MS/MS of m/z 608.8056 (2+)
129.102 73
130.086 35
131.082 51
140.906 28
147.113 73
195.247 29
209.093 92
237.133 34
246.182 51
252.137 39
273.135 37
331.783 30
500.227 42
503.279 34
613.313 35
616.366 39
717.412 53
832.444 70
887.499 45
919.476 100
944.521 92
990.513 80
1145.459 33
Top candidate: EPASDTLQEVK
How sure: 99%
Intensity explained: 59% | Cleavages seen: 8 of 10 | Peptide ends: one end was not made by the enzyme | Order taken from the database: E1-P2, Q8-E9
Matched peaks:
y8	919.48
b2-H2O	209.09
y9	990.51
y1-H2O	129.10
y1	147.11
y7	832.44
y6	717.41
y2	246.18
y5	616.37
y1-NH3	130.09
y4	503.28

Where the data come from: The material is from Mus musculus. Proteolysis: trypsin. Instrument: Orbitrap Exploris 480; fragmentation: HCD.